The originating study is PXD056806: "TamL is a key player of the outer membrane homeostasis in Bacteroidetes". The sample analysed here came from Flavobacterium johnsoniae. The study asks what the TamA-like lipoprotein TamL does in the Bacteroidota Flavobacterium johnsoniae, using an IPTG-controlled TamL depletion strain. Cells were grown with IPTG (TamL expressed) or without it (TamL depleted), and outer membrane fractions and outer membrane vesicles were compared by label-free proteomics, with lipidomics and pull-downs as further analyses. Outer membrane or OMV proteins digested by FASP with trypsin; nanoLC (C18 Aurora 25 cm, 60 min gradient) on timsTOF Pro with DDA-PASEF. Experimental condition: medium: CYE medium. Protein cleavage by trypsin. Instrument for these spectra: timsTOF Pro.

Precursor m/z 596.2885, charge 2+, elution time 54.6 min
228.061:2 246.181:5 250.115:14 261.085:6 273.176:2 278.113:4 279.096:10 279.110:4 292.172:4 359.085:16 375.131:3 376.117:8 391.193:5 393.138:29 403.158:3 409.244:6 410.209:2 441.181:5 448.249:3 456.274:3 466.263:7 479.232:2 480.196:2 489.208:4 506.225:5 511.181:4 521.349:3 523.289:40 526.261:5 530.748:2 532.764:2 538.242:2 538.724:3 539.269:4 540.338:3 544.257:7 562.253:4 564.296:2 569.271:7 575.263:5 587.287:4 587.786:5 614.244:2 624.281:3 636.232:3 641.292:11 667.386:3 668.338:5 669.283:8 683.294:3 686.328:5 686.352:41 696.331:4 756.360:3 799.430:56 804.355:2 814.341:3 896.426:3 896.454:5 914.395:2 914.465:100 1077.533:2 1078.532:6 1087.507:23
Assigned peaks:
mz,ion
914.465,y8
799.430,y7
686.352,y6
523.289,y5
393.138,b3
250.115,a2
641.292,a5
279.096,int YD
376.117,b3-NH3
669.283,b5
466.263,y4
261.085,b2-NH3
409.244,y3
506.225,b4
246.181,y2
896.454,y8-H2O
587.786,prec-NH3++
587.287,prec-H2O++
278.113,b2
539.269,y9++
489.208,b4-NH3
375.131,b3-H2O
530.748,y9-NH3++
1077.533,y9
Likeliest peptide: NYDLYGGYKV
Reliability: confident, 99%
Close rivals: n/a
Mods: none | Molecular formula: C56H78N12O17 | Precursor mass error: +1.4 ppm | Backbone bonds with an ion: 8 of 9 | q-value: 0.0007 | Termini: one end was not made by the enzyme | Order not fixed by the main ion series: K9-V10